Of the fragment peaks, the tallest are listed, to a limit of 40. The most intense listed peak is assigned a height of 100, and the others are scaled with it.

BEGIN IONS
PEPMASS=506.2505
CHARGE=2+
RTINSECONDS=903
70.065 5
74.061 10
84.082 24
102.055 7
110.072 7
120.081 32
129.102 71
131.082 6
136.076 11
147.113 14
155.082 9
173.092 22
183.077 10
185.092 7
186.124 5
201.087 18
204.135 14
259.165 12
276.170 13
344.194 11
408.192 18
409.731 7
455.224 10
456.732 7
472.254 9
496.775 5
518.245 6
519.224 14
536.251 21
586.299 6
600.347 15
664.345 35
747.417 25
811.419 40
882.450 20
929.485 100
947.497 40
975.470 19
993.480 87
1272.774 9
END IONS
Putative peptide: EAFKQGM[+15.9949]GK
Conf.: 0.99
Not ruled out: none found
Modifications: oxidation on M7 | Chemical formula: C43H70N12O14S | Calculated monoisotopic mass: 1010.4855 Da | Share of listed intensity explained: 54% | Bond coverage: 7 of 8 | Protein match: E3 ubiquitin-protein ligase makorin-2 (MKRN2, Q9H000) | Taxon: Homo sapiens
Peaks accounted for:
mz,ion
84.082,Imm-K-NH3
102.055,a1
120.081,Imm-F
129.102,y1-H2O
147.113,y1
173.092,a2
183.077,b2-H2O
186.124,y2-H2O
201.087,b2
204.135,y2
344.194,y4-CH4SO
408.192,y4
472.254,y5-CH4SO
519.224,y5-NH3
536.251,y5
586.299,b5-H2O
600.347,y6-CH4SO
664.345,y6
747.417,y7-CH4SO
811.419,y7
882.450,y8

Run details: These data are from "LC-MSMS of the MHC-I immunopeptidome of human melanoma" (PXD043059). The specimen is from Homo sapiens. Conditions of this sample: extract: MHC class I immunoprecipitated peptides. Keep in mind that nobody digested this sample with a protease before measuring it. Mass spectrometer used: orbitrap.